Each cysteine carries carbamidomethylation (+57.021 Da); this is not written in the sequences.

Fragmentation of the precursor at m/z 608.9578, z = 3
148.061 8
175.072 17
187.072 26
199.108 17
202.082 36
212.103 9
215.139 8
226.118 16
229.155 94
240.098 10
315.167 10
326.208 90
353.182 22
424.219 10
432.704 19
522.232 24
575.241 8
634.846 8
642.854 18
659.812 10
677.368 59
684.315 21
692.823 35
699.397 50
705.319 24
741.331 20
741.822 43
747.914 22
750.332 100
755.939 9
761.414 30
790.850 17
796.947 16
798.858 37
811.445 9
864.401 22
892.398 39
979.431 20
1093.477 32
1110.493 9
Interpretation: DSYRSPWSNKYDPPL
Confidence in the match: almost certain
PTMs: none
Molecular formula: C83H117N21O26
Theoretical neutral mass: 1823.8479 Da
Precursor error: +2.0 ppm
Bonds covered: 7 of 14
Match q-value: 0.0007
Source protein: F-actin-capping protein subunit beta (Capzb, P47757)
Position in protein: 69-83
Species: Mus musculus
Order not shown by the fragments: D1-R4, S5-W7, K10-Y11, P14-L15
Fragment annotation:
a2	175.072
int. SN	202.082
y2	229.155
y3	326.208
b4	522.232
b11-NH3++	684.315
b11++	692.823
b12-H2O++	741.331
b12-NH3++	741.822
b12++	750.332
b13++	798.858
a7	864.401
b7	892.398
b8	979.431
b9	1093.477

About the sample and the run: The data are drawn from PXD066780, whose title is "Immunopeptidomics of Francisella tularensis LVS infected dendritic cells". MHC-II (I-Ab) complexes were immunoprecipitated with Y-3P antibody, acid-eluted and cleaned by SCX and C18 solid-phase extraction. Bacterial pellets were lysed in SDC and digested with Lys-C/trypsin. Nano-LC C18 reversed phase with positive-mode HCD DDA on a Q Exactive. Measurement was carried out with no protease digestion. Which instrument? Q Exactive.